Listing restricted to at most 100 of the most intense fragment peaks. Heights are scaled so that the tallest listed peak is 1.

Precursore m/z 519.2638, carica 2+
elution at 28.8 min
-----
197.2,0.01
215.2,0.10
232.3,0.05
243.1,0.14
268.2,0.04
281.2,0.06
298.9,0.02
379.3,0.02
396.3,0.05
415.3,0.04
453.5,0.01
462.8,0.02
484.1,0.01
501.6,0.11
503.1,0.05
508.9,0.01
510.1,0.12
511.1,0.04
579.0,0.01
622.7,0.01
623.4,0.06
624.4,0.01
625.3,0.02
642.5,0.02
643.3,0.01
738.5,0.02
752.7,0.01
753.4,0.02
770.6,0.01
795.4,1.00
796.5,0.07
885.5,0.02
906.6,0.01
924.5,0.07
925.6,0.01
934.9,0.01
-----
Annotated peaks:
- y_7, 795.4
- b_2, 243.1
- prec-H2O++, 510.1
- a_2, 215.2
- y_7 isotope, 796.5
- y_8, 924.5
- y_5, 623.4
- y_3, 396.3
- b_4, 415.3
- y_2, 268.2
- y_8++, 462.8
- b_6, 642.5
- b_7-NH3, 753.4
- b_8, 885.5
- y_8 isotope, 925.6
Peptide: LEGDNIQDK[Label:13C(6)] [very strong, 99%]
Molecular formula: C36[13C]6H70N12O18
Error: -0.2 ppm
Backbone bonds with an ion: 6 of 8
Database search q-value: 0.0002
From protein: Staphylococcal nuclease domain-containing protein 1 (Snd1, Q78PY7)
Protein positions: 378-386
Observed mass: 1036.513 Da

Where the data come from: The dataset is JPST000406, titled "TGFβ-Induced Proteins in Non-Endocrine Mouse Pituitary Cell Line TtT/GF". Source organism: Mus musculus. Experimental condition: strain: TtT/GF; material: cultured cells; silac mix: vehicle (light) and TGFβ (heavy); fraction: fraction 1. The enzyme used for digestion was trypsin. Tandem mass spectra were obtained on LTQ Orbitrap. Fragment tolerance: 0.5 m/z.